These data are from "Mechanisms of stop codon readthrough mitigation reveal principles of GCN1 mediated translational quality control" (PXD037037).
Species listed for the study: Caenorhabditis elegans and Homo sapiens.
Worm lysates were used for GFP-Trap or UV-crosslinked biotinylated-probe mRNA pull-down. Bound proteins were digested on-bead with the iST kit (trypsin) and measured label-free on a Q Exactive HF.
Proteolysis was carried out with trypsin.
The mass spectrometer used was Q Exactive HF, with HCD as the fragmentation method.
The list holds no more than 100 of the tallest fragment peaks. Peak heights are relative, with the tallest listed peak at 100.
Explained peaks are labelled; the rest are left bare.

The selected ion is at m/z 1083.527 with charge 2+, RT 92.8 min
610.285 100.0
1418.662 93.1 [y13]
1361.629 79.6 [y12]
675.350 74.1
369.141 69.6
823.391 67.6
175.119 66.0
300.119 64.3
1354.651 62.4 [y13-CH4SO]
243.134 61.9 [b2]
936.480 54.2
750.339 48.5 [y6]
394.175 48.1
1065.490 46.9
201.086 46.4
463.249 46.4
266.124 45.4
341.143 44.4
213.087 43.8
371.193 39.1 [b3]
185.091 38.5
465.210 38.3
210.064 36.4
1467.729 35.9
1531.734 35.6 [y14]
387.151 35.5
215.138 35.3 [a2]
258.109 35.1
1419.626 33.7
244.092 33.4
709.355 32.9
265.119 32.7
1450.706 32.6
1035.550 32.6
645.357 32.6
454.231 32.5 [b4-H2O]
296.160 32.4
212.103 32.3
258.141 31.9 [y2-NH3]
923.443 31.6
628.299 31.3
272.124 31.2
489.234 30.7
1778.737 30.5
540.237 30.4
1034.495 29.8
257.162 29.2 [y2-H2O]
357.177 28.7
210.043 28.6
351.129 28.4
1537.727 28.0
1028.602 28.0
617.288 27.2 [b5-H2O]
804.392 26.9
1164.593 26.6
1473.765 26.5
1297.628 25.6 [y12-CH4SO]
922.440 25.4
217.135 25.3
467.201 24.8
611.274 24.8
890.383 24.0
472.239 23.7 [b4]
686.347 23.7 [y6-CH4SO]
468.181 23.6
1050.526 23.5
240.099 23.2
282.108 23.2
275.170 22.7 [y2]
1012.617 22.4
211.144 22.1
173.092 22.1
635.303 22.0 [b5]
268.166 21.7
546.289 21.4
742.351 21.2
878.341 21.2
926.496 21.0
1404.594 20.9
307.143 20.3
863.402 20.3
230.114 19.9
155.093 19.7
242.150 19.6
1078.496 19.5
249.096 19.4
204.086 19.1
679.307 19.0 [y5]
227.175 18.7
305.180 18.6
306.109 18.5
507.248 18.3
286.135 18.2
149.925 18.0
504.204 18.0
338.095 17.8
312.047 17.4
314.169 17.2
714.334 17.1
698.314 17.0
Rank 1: IEQTYLGPADSQLAQEM[+15.9949]QK
Estimated probability: 99%
Next best: nothing close
Molecular formula: C92H148N24O34S | Cleavages seen: 9 of 18 | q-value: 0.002 | Measured neutral mass: 2165.039 Da | Order not shown by the fragments: I1-E2, P8-L13, Q15-M17, Q18-K19